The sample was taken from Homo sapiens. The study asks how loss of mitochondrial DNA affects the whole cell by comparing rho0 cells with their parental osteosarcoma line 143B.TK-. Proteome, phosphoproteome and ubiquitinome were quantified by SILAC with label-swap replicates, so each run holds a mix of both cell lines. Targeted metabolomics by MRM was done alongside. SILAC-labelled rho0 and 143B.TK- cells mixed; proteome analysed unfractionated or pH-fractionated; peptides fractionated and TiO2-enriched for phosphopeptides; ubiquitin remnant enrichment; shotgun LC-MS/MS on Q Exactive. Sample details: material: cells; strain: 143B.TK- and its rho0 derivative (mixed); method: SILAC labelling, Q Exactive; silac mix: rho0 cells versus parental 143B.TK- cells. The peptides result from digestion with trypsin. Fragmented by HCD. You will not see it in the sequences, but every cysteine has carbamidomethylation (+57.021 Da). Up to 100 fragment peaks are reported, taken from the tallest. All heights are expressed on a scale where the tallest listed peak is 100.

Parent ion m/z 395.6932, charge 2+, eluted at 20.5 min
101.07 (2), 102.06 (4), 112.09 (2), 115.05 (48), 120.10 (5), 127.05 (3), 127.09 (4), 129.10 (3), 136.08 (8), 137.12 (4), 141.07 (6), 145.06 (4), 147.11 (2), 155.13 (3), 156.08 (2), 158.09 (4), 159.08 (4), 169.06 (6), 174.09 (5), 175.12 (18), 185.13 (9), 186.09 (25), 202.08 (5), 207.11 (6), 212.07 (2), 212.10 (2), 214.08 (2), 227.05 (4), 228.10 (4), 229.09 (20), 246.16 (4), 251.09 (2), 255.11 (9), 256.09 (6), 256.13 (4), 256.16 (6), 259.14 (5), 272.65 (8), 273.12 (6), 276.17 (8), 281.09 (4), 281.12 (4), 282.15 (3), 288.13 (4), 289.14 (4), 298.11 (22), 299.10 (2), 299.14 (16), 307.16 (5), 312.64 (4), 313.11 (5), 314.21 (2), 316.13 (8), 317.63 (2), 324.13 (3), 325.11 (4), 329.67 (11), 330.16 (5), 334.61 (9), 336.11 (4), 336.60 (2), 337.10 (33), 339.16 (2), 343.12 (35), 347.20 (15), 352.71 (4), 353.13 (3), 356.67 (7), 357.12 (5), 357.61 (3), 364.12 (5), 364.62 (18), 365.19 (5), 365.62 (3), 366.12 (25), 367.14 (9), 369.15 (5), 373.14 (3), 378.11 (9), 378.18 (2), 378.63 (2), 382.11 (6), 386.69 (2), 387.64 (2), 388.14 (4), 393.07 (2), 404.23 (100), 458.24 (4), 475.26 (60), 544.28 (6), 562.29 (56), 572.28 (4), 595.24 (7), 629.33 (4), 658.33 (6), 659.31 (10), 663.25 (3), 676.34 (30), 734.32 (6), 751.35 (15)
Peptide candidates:
1. [Carbamyl]-ANSAGATR [99%]
PTMs: carbamylation on the N-terminus
Elemental formula: C29H51N13O13
Calculated mass: 789.3729 Da
Explained intensity: 54%
Source protein: Gelsolin (GSN, P06396)
Position in protein: 570-577
Taxon: Homo sapiens
Precursor neutral mass: 789.372 Da
Residues whose order the peaks leave open: none
What each peak is: 404.23: y4; 475.26: y5; 562.29: y6; 115.05: b1; 676.34: y7; 298.11: b3-H2O; 229.09: b2; 175.12: y1; 347.20: y3; 329.67: y7-H2O 2+; 659.31: y7-NH3; 255.11: internal NSA-H2O; 276.17: y2; 272.65: y6-H2O 2+; 316.13: b3; 141.07: internal SA-H2O; 658.33: y7-H2O; 273.12: internal NSA; 544.28: y6-H2O; 369.15: b4-H2O; 330.16: y7-NH3 2+; 174.09: internal NS-CO; 259.14: y2-NH3; 202.08: internal NS; 158.09: y1-NH3; 458.24: y5-NH3; 288.13: a3; 159.08: internal SA; 386.69: precursor-H2O 2+; 212.07: b2-NH3; 112.09: immonium R-NH3; 299.10: b3-NH3